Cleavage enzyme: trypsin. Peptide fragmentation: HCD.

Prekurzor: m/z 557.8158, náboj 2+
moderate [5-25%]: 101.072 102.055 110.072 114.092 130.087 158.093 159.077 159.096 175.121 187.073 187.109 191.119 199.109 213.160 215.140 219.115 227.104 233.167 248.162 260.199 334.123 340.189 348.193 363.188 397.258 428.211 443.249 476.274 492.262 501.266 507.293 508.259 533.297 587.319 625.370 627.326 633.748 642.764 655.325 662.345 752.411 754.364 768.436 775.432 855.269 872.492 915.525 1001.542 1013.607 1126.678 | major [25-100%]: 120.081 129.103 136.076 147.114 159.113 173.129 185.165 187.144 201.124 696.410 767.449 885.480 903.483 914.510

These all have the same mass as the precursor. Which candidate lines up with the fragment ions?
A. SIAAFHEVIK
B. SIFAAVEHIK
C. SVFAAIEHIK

Answer: B
Per candidate, the matched b and y ions number 6 for A, 9 for B and 4 for C.

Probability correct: 90%
Labelled peaks:
102.055  immonium E
110.072  immonium H
120.081  immonium F
129.103  y(1)-H2O
130.087  y(1)-NH3
147.114  y(1)
173.129  a(2)
201.124  b(2)
260.199  y(2)
340.189  y(6)-NH3²⁺
348.193  b(3)
397.258  y(3)
625.370  y(5)
696.410  y(6)
767.449  y(7)
914.510  y(8)